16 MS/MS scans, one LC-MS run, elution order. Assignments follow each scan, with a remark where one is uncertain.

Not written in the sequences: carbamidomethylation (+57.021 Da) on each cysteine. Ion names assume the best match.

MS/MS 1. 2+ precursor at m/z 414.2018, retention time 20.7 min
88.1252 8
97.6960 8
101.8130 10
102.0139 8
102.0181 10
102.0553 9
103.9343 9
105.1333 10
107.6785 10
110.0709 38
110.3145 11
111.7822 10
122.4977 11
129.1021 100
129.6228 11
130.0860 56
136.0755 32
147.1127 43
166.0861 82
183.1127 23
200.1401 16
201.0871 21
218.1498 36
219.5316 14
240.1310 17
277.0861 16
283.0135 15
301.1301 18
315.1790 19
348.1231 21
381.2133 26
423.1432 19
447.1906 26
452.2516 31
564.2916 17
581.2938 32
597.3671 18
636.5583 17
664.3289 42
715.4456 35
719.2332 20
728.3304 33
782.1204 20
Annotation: 147.1127 is y1+ +K; 218.1498 is y2+ +A; 381.2133 is y3+ +Y; 452.2516 is y4+ +A; 581.2938 is y5+ +E; 728.3304 is y6+ +M[+15.9949]; 447.1906 is b4+; 129.1021 is y1-H2O+; 130.0860 is y1-NH3+; 200.1401 is y2-H2O+; 664.3289 is y6-CH4SO+; 183.1127 is b2-CH4SO+; 348.1231 is M[+15.9949]EA internal; 102.0553 is imm(E); 136.0755 is imm(Y)
Best match: VM[+15.9949]EAYAK - confident, 99%
Molecular formula: C36H58N8O12S | Calculated monoisotopic mass: 826.3895 Da | Share of listed intensity explained: 51% | Protein match: Tetratricopeptide repeat protein (Fjoh_4914, A5FA58) | Organism: Flavobacterium johnsoniae | Measured neutral mass: 826.389 Da

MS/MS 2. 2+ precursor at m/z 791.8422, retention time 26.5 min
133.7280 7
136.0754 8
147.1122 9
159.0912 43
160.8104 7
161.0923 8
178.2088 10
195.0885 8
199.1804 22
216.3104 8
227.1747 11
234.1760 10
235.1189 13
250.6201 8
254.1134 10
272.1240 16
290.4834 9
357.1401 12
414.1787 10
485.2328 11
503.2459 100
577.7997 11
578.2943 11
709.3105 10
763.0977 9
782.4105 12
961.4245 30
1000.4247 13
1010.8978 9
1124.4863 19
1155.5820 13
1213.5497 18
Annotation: 147.1122 is y1+ +K; 503.2459 is y5+; 961.4245 is y10+; 1124.4863 is y11+ +Y; 485.2328 is y5-H2O+; 357.1401 is DPGS internal; 136.0754 is imm(Y); 159.0912 is imm(W)
Best match: TGWNYGNTADPGSDK - fairly confident, 90%
Molecular formula: C67H95N19O26 | Calculated monoisotopic mass: 1581.6696 Da | Share of listed intensity explained: 47% | Protein match: Uncharacterized protein (Fjoh_3246, A5FEV3) | Organism: Flavobacterium johnsoniae | Measured neutral mass: 1581.670 Da

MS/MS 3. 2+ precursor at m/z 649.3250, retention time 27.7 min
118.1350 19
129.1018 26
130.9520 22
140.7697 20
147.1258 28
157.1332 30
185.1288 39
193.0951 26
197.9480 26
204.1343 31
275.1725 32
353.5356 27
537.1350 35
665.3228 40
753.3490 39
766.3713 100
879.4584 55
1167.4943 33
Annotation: 204.1343 is y2+ +GK; 665.3228 is y6+; 766.3713 is y7+ +T; 879.4584 is y8+ +I; 185.1288 is b2+ +LA; 129.1018 is y1-H2O+; 157.1332 is a2+
Best match: LASM[+15.9949]ITGQFEGK - fairly confident, 90%
Molecular formula: C56H92N14O19S | Calculated monoisotopic mass: 1296.6384 Da | Share of listed intensity explained: 51% | Protein match: Peptidase S41, subfamily S41A unassigned peptidases (Fjoh_0093, A5FNT1) | Organism: Flavobacterium johnsoniae | Measured neutral mass: 1296.635 Da

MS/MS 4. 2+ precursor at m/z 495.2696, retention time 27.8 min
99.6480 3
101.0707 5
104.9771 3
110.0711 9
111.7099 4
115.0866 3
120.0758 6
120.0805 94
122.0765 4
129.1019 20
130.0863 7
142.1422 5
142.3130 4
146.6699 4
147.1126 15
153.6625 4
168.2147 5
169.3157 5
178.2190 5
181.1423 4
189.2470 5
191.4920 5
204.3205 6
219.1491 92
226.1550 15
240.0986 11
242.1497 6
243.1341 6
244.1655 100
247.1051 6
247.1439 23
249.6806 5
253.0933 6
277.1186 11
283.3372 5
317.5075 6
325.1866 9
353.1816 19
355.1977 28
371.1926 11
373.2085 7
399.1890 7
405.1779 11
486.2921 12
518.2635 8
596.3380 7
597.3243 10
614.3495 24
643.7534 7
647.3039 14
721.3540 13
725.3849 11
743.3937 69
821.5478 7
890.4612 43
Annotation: 147.1126 is y1+ +K; 244.1655 is y2+ +P; 373.2085 is y3+ +E; 486.2921 is y4+ +L; 614.3495 is y5+ +Q; 743.3937 is y6+ +E; 890.4612 is y7+ +F; 247.1439 is b2+ +VF; 129.1019 is y1-H2O+; 130.0863 is y1-NH3+; 226.1550 is y2-H2O+; 355.1977 is y3-H2O+; 596.3380 is y5-H2O+; 597.3243 is y5-NH3+; 725.3849 is y6-H2O+; 219.1491 is a2+; 242.1497 is QL internal; 243.1341 is LE internal; 277.1186 is FE internal; 353.1816 is EQL-H2O internal; 371.1926 is EQL internal; 405.1779 is FEQ internal; 518.2635 is FEQL internal; 101.0707 is imm(Q); 120.0805 is imm(F)
Best match: VFEQLEPK - confident, 99%
Molecular formula: C46H72N10O14 | Calculated monoisotopic mass: 988.5229 Da | Share of listed intensity explained: 78% | Protein match: VWFA domain-containing protein (Fjoh_2058, A5FI82) | Organism: Flavobacterium johnsoniae | Measured neutral mass: 988.525 Da

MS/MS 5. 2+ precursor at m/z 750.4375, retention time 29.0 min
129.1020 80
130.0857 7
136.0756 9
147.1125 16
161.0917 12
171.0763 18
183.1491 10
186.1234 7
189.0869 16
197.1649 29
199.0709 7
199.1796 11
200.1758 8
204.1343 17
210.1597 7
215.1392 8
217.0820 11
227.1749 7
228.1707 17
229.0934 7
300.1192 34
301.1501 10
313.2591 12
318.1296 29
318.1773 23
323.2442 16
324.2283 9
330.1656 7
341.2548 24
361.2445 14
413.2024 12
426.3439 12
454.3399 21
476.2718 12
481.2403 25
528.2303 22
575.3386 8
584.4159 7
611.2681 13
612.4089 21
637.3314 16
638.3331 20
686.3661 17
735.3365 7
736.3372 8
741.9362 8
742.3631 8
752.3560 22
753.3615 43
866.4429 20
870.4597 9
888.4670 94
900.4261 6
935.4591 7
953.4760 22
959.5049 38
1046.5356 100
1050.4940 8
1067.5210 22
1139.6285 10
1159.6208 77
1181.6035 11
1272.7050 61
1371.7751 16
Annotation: 147.1125 is y1+ +K; 361.2445 is y3+ +TI; 476.2718 is y4+ +D; 575.3386 is y5+ +V; 888.4670 is y8+ +PSE; 959.5049 is y9+ +A; 1046.5356 is y10+ +S; 1159.6208 is y11+ +L; 1272.7050 is y12+ +I; 1371.7751 is y13+ +V; 228.1707 is b2+ +KV; 341.2548 is b3+ +I; 454.3399 is b4+ +L; 612.4089 is b6+ +SA; 1139.6285 is b11+; 129.1020 is y1-H2O+; 130.0857 is y1-NH3+; 686.3661 is y6-H2O+; 870.4597 is y8-H2O+; 210.1597 is b2-H2O+; 323.2442 is b3-H2O+; 324.2283 is b3-NH3+; 200.1758 is a2+; 313.2591 is a3+; 426.3439 is a4+; 584.4159 is a6+; 199.0709 is SE-H2O internal; 199.1796 is IL-CO internal; 215.1392 is TI internal; 217.0820 is SE internal; 227.1749 is IL internal; 330.1656 is DTI internal; 413.2024 is PSEV internal; 528.2303 is PSEVD internal
Best match: KVILSAPSEVDTIK - confident, 99%
Molecular formula: C67H118N16O22 | Calculated monoisotopic mass: 1498.8607 Da | Share of listed intensity explained: 62% | Protein match: Glyceraldehyde-3-phosphate dehydrogenase, type I (Fjoh_0228, A5FNG0) | Organism: Flavobacterium johnsoniae | Measured neutral mass: 1498.860 Da
Another precursor seems to contribute: TSELNSLDGVYNGK, 2+, precursor 748.87. Ions: 189.0869 is b2+; 204.1343 is y2+; 318.1296 is b3+; 318.1773 is y3+; 481.2403 is y4+; 637.3314 is y6+; 752.3560 is y7+

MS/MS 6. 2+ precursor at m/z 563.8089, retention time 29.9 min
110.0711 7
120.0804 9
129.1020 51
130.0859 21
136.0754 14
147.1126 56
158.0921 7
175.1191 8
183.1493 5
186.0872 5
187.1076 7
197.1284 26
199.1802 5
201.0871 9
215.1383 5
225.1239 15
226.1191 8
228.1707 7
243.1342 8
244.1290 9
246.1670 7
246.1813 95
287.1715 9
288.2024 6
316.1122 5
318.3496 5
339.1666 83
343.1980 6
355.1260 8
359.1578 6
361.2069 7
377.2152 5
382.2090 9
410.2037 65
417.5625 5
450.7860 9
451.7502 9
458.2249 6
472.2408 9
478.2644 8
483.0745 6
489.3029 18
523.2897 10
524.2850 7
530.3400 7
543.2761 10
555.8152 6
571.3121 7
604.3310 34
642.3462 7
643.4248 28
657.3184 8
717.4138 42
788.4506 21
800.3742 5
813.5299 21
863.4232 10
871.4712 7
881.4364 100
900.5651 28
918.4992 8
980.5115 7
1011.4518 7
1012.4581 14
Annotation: 147.1126 is y1+ +K; 246.1813 is y2+ +V; 361.2069 is y3+ +D; 489.3029 is y4+ +K; 604.3310 is y5+ +D; 717.4138 is y6+ +L; 788.4506 is y7+ +A; 451.7502 is y8++ +N; 225.1239 is b2+ +[-17.0265]-QL; 339.1666 is b3+ +N; 410.2037 is b4+ +A; 523.2897 is b5+ +L; 881.4364 is b8+ +DKD; 980.5115 is b9+ +V; 129.1020 is y1-H2O+; 130.0859 is y1-NH3+; 228.1707 is y2-H2O+; 343.1980 is y3-H2O+; 863.4232 is b8-H2O+; 197.1284 is a2+; 382.2090 is a4+; 158.0921 is NA-CO internal; 186.0872 is NA internal; 244.1290 is DK internal; 359.1578 is DKD internal; 458.2249 is DKDV internal; 472.2408 is LDKD internal
Best match: [-17.0265]-QLNALDKDVK - confident, 99%
Molecular formula: C49H83N13O17 | Calculated monoisotopic mass: 1125.6030 Da | Share of listed intensity explained: 69% | Protein match: Fructose-bisphosphate aldolase class 1 (fda, A5FLD7) | Organism: Flavobacterium johnsoniae | Measured neutral mass: 1125.603 Da

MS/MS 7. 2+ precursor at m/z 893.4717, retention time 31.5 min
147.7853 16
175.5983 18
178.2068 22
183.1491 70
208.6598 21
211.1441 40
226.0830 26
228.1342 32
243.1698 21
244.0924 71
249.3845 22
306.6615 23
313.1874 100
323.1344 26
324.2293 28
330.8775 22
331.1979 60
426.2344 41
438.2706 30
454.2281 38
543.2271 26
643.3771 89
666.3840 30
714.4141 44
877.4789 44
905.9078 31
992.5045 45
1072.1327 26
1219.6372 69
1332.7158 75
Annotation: 331.1979 is y3+ +PSK; 643.3771 is y6+ +PSK; 714.4141 is y7+ +A; 877.4789 is y8+ +Y; 992.5045 is y9+ +D; 1219.6372 is y11+ +NI; 1332.7158 is y12+ +I; 244.0924 is b2+ +EN; 454.2281 is b4+ +PI; 313.1874 is y3-H2O+; 226.0830 is b2-H2O+; 323.1344 is b3-H2O+; 426.2344 is a4+; 183.1491 is PI-CO internal; 211.1441 is PI internal; 228.1342 is IN internal; 324.2293 is PII internal; 438.2706 is NPII internal; 666.3840 is PIINID internal
Best match: ENPIINIDYAPSKPSK - confident, 99%
Molecular formula: C80H128N20O26 | Calculated monoisotopic mass: 1784.9309 Da | Share of listed intensity explained: 79% | Protein match: VWFA domain-containing protein (Fjoh_2058, A5FI82) | Organism: Flavobacterium johnsoniae | Measured neutral mass: 1784.929 Da

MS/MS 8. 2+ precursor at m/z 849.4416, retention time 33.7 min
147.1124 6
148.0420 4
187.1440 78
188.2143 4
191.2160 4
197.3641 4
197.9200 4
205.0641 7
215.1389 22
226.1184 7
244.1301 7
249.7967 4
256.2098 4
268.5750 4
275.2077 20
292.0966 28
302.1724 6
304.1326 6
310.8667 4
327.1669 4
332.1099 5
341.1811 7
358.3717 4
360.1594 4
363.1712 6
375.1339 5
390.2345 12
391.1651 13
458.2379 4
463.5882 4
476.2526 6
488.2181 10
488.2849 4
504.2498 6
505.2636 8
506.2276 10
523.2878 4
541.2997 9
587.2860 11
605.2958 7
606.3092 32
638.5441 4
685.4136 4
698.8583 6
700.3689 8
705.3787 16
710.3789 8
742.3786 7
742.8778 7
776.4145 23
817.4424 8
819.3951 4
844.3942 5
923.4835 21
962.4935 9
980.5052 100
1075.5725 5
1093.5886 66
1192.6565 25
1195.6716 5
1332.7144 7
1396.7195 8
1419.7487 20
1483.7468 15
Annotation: 147.1124 is y1+ +K; 275.2077 is y2+ +K; 390.2345 is y3+ +D; 505.2636 is y4+ +D; 606.3092 is y5+ +T; 705.3787 is y6+ +V; 776.4145 is y7+ +A; 923.4835 is y8+ +F; 980.5052 is y9+ +G; 1093.5886 is y10+ +L; 1192.6565 is y11+ +V; 1396.7195 is y13+ +GM[+15.9949]; 698.8583 is y13++; 1483.7468 is y14+ +S; 742.3786 is y14++; 215.1389 is b2+ +TI; 302.1724 is b3+ +S; 506.2276 is b5+ +GM[+15.9949]; 605.2958 is b6+ +V; 962.4935 is y9-H2O+; 1075.5725 is y10-H2O+; 1332.7144 is y13-CH4SO+; 1419.7487 is y14-CH4SO+; 710.3789 is y14-CH4SO++; 341.1811 is b4-H2O+; 488.2181 is b5-H2O+; 541.2997 is b6-CH4SO+; 587.2860 is b6-H2O+; 700.3689 is b7-H2O+; 187.1440 is a2+; 817.4424 is precursor-CH4SO++; 205.0641 is GM[+15.9949] internal; 244.1301 is DK internal; 292.0966 is SGM[+15.9949] internal; 304.1326 is GM[+15.9949]V internal; 332.1099 is TDD internal; 391.1651 is SGM[+15.9949]V internal; 742.8778 is y14++ isotope
Best match: TISGM[+15.9949]VLGFAVTDDKK - confident, 99%
Molecular formula: C74H124N18O25S | Calculated monoisotopic mass: 1696.8706 Da | Share of listed intensity explained: 85% | Protein match: PKD domain containing protein (Fjoh_1410, A5FK25) | Organism: Flavobacterium johnsoniae | Measured neutral mass: 1696.869 Da

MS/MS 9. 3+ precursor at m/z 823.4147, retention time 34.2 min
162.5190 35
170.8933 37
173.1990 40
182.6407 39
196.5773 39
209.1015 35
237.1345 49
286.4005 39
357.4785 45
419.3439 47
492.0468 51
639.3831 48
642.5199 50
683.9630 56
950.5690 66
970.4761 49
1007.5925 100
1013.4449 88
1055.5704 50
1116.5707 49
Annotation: 639.3831 is y5+; 950.5690 is y8+ +PTI; 1007.5925 is y9+ +G; 237.1345 is b2+ +VH; 1013.4449 is b9+
Best match: VHSFQNNEGLGDYGPTIILEHK - tentative, 60% or none of these - tentative, 40%
Measured neutral mass: 2467.222 Da

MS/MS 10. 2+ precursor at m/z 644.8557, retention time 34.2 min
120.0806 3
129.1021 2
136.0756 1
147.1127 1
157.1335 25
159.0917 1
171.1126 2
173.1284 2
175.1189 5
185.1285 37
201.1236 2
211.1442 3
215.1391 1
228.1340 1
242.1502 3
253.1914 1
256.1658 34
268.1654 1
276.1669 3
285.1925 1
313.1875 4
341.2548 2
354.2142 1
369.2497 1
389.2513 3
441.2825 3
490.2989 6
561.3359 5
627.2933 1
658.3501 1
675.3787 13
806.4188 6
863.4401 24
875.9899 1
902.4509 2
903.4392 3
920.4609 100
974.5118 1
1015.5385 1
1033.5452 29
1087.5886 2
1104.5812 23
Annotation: 175.1189 is y1+ +R; 276.1669 is y2+ +T; 389.2513 is y3+ +L; 490.2989 is y4+ +T; 561.3359 is y5+ +A; 675.3787 is y6+ +N; 806.4188 is y7+ +M; 863.4401 is y8+ +G; 920.4609 is y9+ +G; 1033.5452 is y10+ +L; 1104.5812 is y11+ +A; 185.1285 is b2+ +AL; 256.1658 is b3+ +A; 369.2497 is b4+ +L; 658.3501 is y6-NH3+; 902.4509 is y9-H2O+; 903.4392 is y9-NH3+; 1015.5385 is y10-H2O+; 157.1335 is a2+; 341.2548 is a4+; 171.1126 is LG internal; 215.1391 is TL internal; 228.1340 is LGG internal; 242.1502 is ALG internal
Best match: ALALGGMNATLTR - confident, 99%
Molecular formula: C54H97N17O17S | Calculated monoisotopic mass: 1287.6969 Da | Share of listed intensity explained: 91% | Protein match: Proprotein convertase, P (Fjoh_0798, A5FLU4) | Organism: Flavobacterium johnsoniae | Measured neutral mass: 1287.697 Da

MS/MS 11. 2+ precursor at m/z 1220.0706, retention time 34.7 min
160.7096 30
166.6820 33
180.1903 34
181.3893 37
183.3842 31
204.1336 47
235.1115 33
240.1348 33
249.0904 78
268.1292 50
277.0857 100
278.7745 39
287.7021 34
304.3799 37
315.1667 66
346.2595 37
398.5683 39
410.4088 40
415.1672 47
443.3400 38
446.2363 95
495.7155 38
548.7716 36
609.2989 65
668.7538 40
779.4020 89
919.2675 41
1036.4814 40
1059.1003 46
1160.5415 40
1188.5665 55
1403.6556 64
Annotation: 204.1336 is y2+ +GK; 446.2363 is y4+ +NQ; 609.2989 is y5+ +Y; 779.4020 is y7+ +GL; 1403.6556 is y12+; 277.0857 is b2+ +M[+15.9949]E; 1036.4814 is b9+; 315.1667 is y3-NH3+; 249.0904 is a2+
Best match: M[+15.9949]EKPNTTFASCLTYGLYNQGK - fairly confident, 90%
Molecular formula: C106H163N27O35S2 | Calculated monoisotopic mass: 2438.1246 Da | Share of listed intensity explained: 42% | Protein match: LVIVD repeat protein (Fjoh_2960, A5FFN4) | Organism: Flavobacterium johnsoniae | Measured neutral mass: 2438.127 Da

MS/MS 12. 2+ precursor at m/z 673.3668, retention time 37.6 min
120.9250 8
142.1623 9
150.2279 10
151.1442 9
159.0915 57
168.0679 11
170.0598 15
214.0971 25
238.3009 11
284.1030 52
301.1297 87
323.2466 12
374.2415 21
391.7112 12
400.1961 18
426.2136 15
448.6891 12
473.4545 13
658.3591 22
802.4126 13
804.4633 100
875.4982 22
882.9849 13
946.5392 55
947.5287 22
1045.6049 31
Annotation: 374.2415 is y3+ +NIK; 804.4633 is y7+; 875.4982 is y8+ +A; 946.5392 is y9+ +A; 1045.6049 is y10+ +V; 301.1297 is b2+ +WN; 400.1961 is b3+ +V; 284.1030 is b2-NH3+; 658.3591 is PGLYNI internal; 159.0915 is imm(W)
Best match: WNVAAPGLYNIK - fairly confident, 90%
Molecular formula: C64H96N16O16 | Calculated monoisotopic mass: 1344.7190 Da | Share of listed intensity explained: 69% | Protein match: Melibiase A (Fjoh_4436, A5FBH3) | Organism: Flavobacterium johnsoniae | Measured neutral mass: 1344.719 Da

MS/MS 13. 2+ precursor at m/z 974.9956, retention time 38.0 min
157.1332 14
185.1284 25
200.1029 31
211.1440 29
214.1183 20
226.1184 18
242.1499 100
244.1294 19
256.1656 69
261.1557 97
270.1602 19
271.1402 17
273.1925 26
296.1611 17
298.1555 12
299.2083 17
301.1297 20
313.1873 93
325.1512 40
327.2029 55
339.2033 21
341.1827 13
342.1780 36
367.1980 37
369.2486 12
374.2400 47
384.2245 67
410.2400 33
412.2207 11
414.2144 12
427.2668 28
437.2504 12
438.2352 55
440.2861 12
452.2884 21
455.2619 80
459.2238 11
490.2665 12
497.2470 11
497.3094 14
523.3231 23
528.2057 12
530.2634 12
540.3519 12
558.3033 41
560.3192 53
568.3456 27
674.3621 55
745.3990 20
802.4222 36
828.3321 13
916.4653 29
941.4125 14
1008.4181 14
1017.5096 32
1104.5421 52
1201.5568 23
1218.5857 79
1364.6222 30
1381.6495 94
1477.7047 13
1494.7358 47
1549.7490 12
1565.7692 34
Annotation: 261.1557 is y2+ +NK; 374.2400 is y3+ +I; 560.3192 is y4+ +W; 674.3621 is y5+ +N; 745.3990 is y6+ +A; 802.4222 is y7+ +G; 916.4653 is y8+ +N; 1017.5096 is y9+ +T; 1104.5421 is y10+ +S; 1218.5857 is y11+ +N; 1381.6495 is y12+ +Y; 1494.7358 is y13+ +L; 1565.7692 is y14+ +A; 256.1656 is b3+ +AAL; 384.2245 is b4+ +Q; 455.2619 is b5+ +A; 568.3456 is b6+ +L; 244.1294 is y2-NH3+; 1201.5568 is y11-NH3+; 1364.6222 is y12-NH3+; 1477.7047 is y13-NH3+; 367.1980 is b4-NH3+; 437.2504 is b5-H2O+; 438.2352 is b5-NH3+; 427.2668 is a5+; 540.3519 is a6+; 157.1332 is AL-CO internal; 185.1284 is AL internal; 200.1029 is QA internal; 242.1499 is LQ internal; 301.1297 is NW internal; 313.1873 is ALQ internal; 414.2144 is NWI internal
Best match: AALQALYNSTNGANWINK - confident, 99%
Molecular formula: C86H133N25O27 | Calculated monoisotopic mass: 1947.9803 Da | Share of listed intensity explained: 70% | Protein match: Two component regulator three Y domain protein (Fjoh_0602, A5FMD2) | Organism: Flavobacterium johnsoniae | Measured neutral mass: 1947.977 Da

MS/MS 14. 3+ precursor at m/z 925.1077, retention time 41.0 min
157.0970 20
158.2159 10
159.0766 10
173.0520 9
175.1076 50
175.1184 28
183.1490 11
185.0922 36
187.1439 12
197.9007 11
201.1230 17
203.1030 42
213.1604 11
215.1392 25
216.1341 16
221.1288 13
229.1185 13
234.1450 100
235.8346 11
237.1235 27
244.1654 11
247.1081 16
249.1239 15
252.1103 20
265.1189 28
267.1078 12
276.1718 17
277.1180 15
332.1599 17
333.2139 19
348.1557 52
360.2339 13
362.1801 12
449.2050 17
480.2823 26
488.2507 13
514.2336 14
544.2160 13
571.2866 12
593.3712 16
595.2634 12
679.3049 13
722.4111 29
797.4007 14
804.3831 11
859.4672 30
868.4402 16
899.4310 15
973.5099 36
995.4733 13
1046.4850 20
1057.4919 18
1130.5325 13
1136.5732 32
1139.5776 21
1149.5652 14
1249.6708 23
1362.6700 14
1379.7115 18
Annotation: 234.1450 is y2+ +SK; 333.2139 is y3+ +V; 480.2823 is y4+ +F; 593.3712 is y5+ +L; 722.4111 is y6+ +E; 859.4672 is y7+ +H; 973.5099 is y8+ +N; 1136.5732 is y9+ +Y; 1249.6708 is y10+ +L; 203.1030 is b2+ +TT; 216.1341 is y2-H2O+; 185.0922 is b2-H2O+; 348.1557 is b3-H2O+; 449.2050 is b4-H2O+; 175.1076 is a2+; 221.1288 is TF-CO internal; 237.1235 is TY-CO internal; 247.1081 is TY-H2O internal; 249.1239 is TF internal; 252.1103 is NH internal; 265.1189 is TY internal; 267.1078 is HE internal; 276.1718 is FK internal; 277.1180 is FE internal; 544.2160 is YNHE internal
Best match: TTYTTFKEM[+15.9949]FEELYNHELFVSK - fairly confident, 90%
Molecular formula: C128H185N27O40S | Calculated monoisotopic mass: 2772.2993 Da | Share of listed intensity explained: 59% | Protein match: Ferritin (Fjoh_0866, A5FLM1) | Organism: Flavobacterium johnsoniae | Measured neutral mass: 2772.301 Da

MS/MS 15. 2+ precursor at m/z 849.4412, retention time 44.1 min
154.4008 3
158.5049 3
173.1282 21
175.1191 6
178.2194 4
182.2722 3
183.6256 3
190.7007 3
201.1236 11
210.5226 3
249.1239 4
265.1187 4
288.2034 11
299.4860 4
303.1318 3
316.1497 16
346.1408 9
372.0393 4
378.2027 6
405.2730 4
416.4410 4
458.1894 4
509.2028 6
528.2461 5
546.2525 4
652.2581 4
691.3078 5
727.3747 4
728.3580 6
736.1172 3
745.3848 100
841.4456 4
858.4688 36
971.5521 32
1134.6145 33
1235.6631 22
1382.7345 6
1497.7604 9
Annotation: 175.1191 is y1+ +R; 288.2034 is y2+ +I; 745.3848 is y7+; 858.4688 is y8+ +L; 971.5521 is y9+ +L; 1134.6145 is y10+ +Y; 1235.6631 is y11+ +T; 1382.7345 is y12+ +F; 1497.7604 is y13+ +D; 201.1236 is b2+ +TV; 316.1497 is b3+ +D; 727.3747 is y7-H2O+; 728.3580 is y7-NH3+; 841.4456 is y8-NH3+; 546.2525 is b5-H2O+; 173.1282 is a2+; 249.1239 is FT internal; 265.1187 is TY internal; 378.2027 is TYL internal; 458.1894 is PGSSE internal
Best match: TVDFTYLLPGSSEIR - confident, 99%
Molecular formula: C77H120N18O25 | Calculated monoisotopic mass: 1696.8672 Da | Share of listed intensity explained: 82% | Protein match: Two component regulator three Y domain protein (Fjoh_0602, A5FMD2) | Organism: Flavobacterium johnsoniae | Measured neutral mass: 1696.868 Da

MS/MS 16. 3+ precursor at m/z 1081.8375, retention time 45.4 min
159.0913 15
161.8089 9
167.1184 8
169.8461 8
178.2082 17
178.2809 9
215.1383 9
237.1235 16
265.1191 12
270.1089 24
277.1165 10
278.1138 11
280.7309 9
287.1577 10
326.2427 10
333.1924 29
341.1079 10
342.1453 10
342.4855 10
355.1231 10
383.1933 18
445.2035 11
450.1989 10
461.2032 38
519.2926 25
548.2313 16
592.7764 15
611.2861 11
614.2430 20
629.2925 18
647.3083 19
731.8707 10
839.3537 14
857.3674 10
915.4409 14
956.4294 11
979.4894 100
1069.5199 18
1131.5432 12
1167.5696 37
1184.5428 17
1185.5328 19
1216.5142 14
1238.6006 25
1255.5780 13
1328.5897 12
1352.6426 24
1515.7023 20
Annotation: 333.1924 is y2+ +WK; 519.2926 is y4+ +SV; 979.4894 is y8+; 1167.5696 is y10+ +ST; 1238.6006 is y11+ +A; 1352.6426 is y12+ +N; 1515.7023 is y13+ +Y; 1328.5897 is b14+; 611.2861 is y11-NH3++; 270.1089 is DPG internal; 450.1989 is TYNA internal; 461.2032 is PSFE internal; 548.2313 is PSFES internal; 159.0913 is imm(W)
Best match: GSDPGDTGADKDVLDALTYNASTPSFESVWK - fairly confident, 90%
Molecular formula: C141H211N35O53 | Calculated monoisotopic mass: 3242.4891 Da | Share of listed intensity explained: 47% | Protein match: RagB/SusD domain protein (Fjoh_3524, A5FE35) | Organism: Flavobacterium johnsoniae | Measured neutral mass: 3242.491 Da

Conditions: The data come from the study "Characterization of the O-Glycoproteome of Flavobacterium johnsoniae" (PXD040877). Sample origin: Flavobacterium johnsoniae UW101. Experimental condition: strain: UW101; extract: SDS-PAGE gel bands, trypsin digest. enzyme=trypsin. What were the spectra measured on? Orbitrap Fusion Lumos.